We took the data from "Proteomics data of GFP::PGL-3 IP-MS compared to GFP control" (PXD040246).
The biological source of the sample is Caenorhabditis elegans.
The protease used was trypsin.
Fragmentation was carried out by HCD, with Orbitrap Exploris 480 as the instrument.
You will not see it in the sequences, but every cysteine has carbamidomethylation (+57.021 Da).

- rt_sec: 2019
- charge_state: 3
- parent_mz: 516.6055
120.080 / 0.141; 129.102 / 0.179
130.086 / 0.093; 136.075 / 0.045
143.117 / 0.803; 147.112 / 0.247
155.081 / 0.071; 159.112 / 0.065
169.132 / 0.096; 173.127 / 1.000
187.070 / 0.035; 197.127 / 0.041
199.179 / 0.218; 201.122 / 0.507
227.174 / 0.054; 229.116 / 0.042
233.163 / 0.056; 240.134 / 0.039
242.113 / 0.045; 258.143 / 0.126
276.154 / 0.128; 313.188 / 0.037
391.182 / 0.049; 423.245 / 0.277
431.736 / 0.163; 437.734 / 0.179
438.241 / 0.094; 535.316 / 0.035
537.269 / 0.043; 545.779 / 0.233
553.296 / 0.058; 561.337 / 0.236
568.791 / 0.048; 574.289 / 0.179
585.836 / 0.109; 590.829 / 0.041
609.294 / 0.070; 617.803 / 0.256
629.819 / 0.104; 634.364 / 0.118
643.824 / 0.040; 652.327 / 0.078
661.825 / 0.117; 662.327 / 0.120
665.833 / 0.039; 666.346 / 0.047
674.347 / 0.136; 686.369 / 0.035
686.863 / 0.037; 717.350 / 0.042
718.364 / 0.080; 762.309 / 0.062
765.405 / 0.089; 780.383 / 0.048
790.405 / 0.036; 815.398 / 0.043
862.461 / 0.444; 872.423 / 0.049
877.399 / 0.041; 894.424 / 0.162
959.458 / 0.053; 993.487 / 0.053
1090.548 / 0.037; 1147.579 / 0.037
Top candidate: SLLSGPVNNFKDEK, probability 0.99
Chemical formula: C68H110N18O23
Calculated mass: 1546.7991 Da
Matched intensity: 53%
Bond coverage: 11 of 13
Source protein: Innexin-3 (inx-3, Q19746)
Position in protein: 316-329
Measured neutral mass: 1546.795 Da
Order not shown by the fragments: S1-L2, F10-K11
Identified fragments: y(1) (147.11), y(2) (276.15), y(3) (391.18), y(5) (666.35), y(6) (780.38), y(7) (894.42), y(8) (993.49), y(9) (1090.55), y(9)++ (545.78), y(10) (1147.58), y(10)++ (574.29), y(11)++ (617.80), y(12)++ (674.35), b(2) (201.12), y(1)-H2O (129.10), y(1)-NH3 (130.09), y(2)-H2O (258.14), y(7)-NH3 (877.40), y(9)-NH3++ (537.27), y(11)-NH3++ (609.29), y(12)-NH3++ (665.83), a(2) (173.13), internal-GP (155.08), internal-PV-CO (169.13), internal-PV (197.13), internal-LL-CO (199.18), internal-LL (227.17), internal-SGP (242.11), immonium F (120.08)